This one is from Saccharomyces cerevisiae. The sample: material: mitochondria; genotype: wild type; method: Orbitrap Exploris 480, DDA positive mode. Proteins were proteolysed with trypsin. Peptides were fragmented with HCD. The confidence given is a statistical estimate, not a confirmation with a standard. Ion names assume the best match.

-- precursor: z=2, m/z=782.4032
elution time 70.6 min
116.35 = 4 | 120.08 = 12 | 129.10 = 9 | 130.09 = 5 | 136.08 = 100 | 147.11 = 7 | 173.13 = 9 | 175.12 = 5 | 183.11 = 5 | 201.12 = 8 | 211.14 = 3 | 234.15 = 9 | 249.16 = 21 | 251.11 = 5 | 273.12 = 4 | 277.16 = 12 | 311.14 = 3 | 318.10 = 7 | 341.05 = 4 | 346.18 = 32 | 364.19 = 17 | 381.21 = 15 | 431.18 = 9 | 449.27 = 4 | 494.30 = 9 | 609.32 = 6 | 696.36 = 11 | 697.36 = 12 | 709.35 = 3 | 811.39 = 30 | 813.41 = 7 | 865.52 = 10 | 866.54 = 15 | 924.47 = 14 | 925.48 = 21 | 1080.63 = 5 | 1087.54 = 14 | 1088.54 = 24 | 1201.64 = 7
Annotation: y1 +K (147.11) | y2 +S (234.15) | y3 +F (381.21) | y4 +I (494.30) | y5 +D (609.32) | y6 +S (696.36) | y7 +N[+0.9840] (811.39) | y8 +L (924.47) | y9 +Y (1087.54) | b2 +LS (201.12) | b3 +Y (364.19) | y1-H2O (129.10) | y1-NH3 (130.09) | b2-H2O (183.11) | b3-H2O (346.18) | a2 (173.13) | int YI-CO (249.16) | int SY (251.11) | int YI (277.16) | int N[+0.9840]SD (318.10) | int LN[+0.9840]SD (431.18) | F immonium (120.08) | Y immonium (136.08)
Matches:
1. LSYIYLN[+0.9840]SDIFSK, probability 0.99
PTMs: deamidation on N7
Molecular formula: C74H110N14O23
Calculated mass: 1562.7868 Da
Matched intensity: 74%
Bond coverage: 11 of 12
Protein match: Small ribosomal subunit protein uS3m (VAR1, P02381)
Position in protein: 210-222
Organism: Saccharomyces cerevisiae
Observed mass: 1562.792 Da